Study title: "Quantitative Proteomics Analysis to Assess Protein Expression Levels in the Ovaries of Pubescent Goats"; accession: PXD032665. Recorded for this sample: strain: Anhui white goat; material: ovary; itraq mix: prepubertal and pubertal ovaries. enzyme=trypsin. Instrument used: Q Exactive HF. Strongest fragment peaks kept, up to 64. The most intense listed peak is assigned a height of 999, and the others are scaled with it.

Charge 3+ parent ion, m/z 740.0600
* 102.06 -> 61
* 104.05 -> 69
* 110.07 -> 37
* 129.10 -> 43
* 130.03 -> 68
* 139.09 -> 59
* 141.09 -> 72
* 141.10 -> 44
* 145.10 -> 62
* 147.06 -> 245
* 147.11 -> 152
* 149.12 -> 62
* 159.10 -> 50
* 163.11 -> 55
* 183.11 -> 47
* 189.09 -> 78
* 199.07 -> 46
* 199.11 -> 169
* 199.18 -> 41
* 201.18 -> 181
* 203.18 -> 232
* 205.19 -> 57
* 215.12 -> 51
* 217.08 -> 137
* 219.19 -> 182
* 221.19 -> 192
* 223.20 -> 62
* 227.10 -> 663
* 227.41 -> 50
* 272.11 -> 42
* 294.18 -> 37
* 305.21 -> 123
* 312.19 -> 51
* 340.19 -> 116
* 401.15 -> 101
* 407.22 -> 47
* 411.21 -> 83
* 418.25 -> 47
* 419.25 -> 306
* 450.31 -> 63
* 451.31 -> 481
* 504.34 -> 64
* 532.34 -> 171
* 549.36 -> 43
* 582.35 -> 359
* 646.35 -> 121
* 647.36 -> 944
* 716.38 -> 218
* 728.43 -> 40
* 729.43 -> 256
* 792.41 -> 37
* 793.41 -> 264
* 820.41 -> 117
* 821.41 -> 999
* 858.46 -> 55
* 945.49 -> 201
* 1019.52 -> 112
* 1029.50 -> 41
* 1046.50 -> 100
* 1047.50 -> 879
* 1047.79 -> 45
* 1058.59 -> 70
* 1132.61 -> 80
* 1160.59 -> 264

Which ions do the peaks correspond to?
451.31 -> y1 +K(itraq8), 582.35 -> y2 +M, 729.43 -> y3 +F, 858.46 -> y4 +E, 945.49 -> y5 +S, 1058.59 -> y6 +I, 419.25 -> b1 +(itraq8)-N, 532.34 -> b2 +L, 647.36 -> b3 +D, 821.41 -> b4 +C(pam), 1047.50 -> b6 +PE, 1160.59 -> b7 +L, 1029.50 -> b6-H2O, 504.34 -> a2, 793.41 -> a4, 189.09 -> internal SE-CO, 199.07 -> internal SE-H2O, 199.11 -> internal PE-CO, 217.08 -> internal SE, 227.10 -> internal PE, 272.11 -> internal C(pam)P, 340.19 -> internal PEL, 401.15 -> internal C(pam)PE, 102.06 -> imm. E, 104.05 -> imm. M, 305.21 -> tag ion

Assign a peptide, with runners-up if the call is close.
- (itraq8)-NLDC(pam)PELISEFMK(itraq8) (90%)